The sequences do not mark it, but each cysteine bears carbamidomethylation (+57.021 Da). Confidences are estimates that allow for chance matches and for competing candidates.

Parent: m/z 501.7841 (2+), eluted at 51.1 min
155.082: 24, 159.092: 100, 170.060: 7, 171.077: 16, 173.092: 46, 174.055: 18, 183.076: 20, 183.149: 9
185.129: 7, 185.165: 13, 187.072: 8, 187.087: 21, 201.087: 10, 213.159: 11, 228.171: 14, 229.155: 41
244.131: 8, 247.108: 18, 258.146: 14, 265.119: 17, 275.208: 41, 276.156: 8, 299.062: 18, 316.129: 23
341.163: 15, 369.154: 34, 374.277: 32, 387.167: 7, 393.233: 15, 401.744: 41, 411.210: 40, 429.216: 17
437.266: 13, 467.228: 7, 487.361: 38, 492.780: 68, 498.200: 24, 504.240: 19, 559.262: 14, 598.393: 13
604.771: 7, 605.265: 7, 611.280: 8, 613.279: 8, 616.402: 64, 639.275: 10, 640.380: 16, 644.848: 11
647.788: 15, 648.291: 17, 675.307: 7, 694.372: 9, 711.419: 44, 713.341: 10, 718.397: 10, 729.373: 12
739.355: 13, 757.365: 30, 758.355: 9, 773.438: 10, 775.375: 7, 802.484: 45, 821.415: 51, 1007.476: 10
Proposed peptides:
#1 EAWEIVKK (0.99)
Modifications: none
Explained intensity: 52%
Cleavages seen: 6 of 7
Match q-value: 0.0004
Residues whose order the peaks leave open: none
Annotated peaks: 159.092 W immonium; 492.780 precursor-H2O^2+; 616.402 y5; 173.092 a2; 802.484 y6; 275.208 y2; 401.744 y6^2+; 487.361 y4; 369.154 b3-H2O; 374.277 y3; 498.200 b4-H2O; 316.129 int. WE; 183.076 b2-H2O; 429.216 int. WEI; 393.233 y6-NH3^2+; 228.171 int. VK; 437.266 y7^2+; 598.393 y5-H2O; 185.165 int. IV-CO; 213.159 int. IV; 201.087 b2; 611.280 b5-H2O; 387.167 b3

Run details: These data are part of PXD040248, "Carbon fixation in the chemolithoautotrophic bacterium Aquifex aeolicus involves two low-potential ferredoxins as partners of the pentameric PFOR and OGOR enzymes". The sample was prepared from Aquifex aeolicus. The sample: strain: VF5; material: cells; medium: SME mineral medium with H2/CO2 and thiosulfate; time: late exponential phase; extract: soluble fraction. Digestion of the proteins employed trypsin. Instrument: Q Exactive; fragmentation: HCD.